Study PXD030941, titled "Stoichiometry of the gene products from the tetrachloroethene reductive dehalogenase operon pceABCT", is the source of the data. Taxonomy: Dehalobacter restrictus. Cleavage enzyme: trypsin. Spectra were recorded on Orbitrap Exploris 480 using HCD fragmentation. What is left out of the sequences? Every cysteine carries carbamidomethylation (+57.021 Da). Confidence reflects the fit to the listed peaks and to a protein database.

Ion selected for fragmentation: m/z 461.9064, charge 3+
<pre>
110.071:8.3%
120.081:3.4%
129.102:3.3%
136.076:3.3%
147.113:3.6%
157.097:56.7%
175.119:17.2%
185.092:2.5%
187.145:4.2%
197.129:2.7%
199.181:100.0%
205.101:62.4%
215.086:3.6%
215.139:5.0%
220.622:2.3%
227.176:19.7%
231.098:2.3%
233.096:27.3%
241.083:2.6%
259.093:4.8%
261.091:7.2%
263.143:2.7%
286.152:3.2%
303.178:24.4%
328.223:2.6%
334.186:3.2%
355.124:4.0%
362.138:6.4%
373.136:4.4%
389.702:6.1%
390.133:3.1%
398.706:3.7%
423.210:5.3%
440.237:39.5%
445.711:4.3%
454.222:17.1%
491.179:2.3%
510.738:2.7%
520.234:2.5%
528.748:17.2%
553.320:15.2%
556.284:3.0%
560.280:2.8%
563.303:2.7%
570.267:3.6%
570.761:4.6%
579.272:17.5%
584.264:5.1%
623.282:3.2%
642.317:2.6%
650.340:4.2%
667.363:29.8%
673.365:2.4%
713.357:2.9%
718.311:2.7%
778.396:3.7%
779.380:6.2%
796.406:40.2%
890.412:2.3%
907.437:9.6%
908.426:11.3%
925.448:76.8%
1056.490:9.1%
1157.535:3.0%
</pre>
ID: LITMEENLHQR
Chance of being right: 0.99
Mods: none
Calculated monoisotopic mass: 1382.6976 Da
Explained intensity: 85%
Cleavages seen: 9 of 10
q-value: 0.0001
Protein: Chaperone protein ClpB (clpB, A0A857DIZ3)
Neutral mass: 1382.697 Da
What each peak is:
ion	m/z
H immonium	110.071
y1	175.119
int IT-CO	187.145
int IT-H2O	197.129
a2	199.181
int TM-CO	205.101
int TM-H2O	215.086
int IT	215.139
y3^2+	220.622
b2	227.176
int EE-CO	231.098
int TM	233.096
int EE-H2O	241.083
int EE	259.093
int ME	261.091
y2-NH3	286.152
y2	303.178
b3	328.223
y5^2+	334.186
int EEN-H2O	355.124
int TME	362.138
int EEN	373.136
y6-H2O^2+	389.702
int MEE	390.133
y6^2+	398.706
y3-NH3	423.210
y3	440.237
y7-H2O^2+	454.222
int TMEE	491.179
y8-NH3^2+	520.234
y8^2+	528.748
y4	553.320
y9-H2O^2+	570.267
y9-NH3^2+	570.761
y9^2+	579.272
y5-NH3	650.340
y5	667.363
y6-H2O	778.396
y6-NH3	779.380
y6	796.406
y7-H2O	907.437
y7-NH3	908.426
y7	925.448
y8	1056.490
y9	1157.535
Another precursor seems to contribute: NLREEALEFHK, 3+, precursor 462.58. Ions: y1 147.113, y4 560.280, b5 642.317, y5 673.365, b6 713.357